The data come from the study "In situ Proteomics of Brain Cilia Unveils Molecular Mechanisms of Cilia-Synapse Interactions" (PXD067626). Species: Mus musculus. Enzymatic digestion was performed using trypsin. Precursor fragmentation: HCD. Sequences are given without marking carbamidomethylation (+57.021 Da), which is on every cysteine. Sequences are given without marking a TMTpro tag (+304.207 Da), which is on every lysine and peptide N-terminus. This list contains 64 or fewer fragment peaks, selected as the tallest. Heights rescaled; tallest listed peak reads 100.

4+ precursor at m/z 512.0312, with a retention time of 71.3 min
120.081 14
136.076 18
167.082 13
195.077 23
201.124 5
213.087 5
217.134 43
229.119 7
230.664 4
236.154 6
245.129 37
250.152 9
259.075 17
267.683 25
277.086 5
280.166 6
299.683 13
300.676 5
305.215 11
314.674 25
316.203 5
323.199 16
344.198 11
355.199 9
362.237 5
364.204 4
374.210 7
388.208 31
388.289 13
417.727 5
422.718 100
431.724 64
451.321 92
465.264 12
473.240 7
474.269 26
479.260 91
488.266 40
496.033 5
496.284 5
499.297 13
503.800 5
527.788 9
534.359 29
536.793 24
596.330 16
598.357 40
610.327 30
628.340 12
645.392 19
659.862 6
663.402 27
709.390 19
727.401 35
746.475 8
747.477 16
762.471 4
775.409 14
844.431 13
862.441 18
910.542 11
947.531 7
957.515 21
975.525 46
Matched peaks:
y1 +K 451.32
y2 +M[+15.9949] 598.36
y2++ 299.68
y3 +E 727.40
y3++ 364.20
y9++ 709.39
b1 +G 362.24
b2 +H 499.30
b2++ 250.15
b3 +E 628.34
b3++ 314.67
b4 +F 775.41
b4++ 388.21
b5 +S 862.44
b5++ 431.72
b6 +I 975.53
b6++ 488.27
b7++ +P 536.79
b8++ +F 610.33
b9++ +V 659.86
y2-CH4SO 534.36
y2-CH4SO++ 267.68
y3-CH4SO 663.40
y3-H2O++ 355.20
y4-CH4SO 762.47
b5-H2O 844.43
b5-H2O++ 422.72
b6-H2O 957.52
b6-H2O++ 479.26
b7-H2O++ 527.79
a6 947.53
precursor-CH4SO++++ 496.03
int(SI) 201.12
int(PF-CO) 217.13
int(VE) 229.12
int(PF) 245.13
int(EM[+15.9949]-H2O) 259.08
int(EM[+15.9949]) 277.09
int(PFV) 344.20
int(PFVE) 473.24
imm F 120.08
tag ion 305.22
precursor-CH4SO++++ isotope 496.28
Ranked matches: {"GHEFSIPFVEM[+15.9949]K": "99%"}
Error: +0.4 ppm; Cleavages seen: 11 of 11; Taxon: Mus musculus; Precursor neutral mass: 2044.096 Da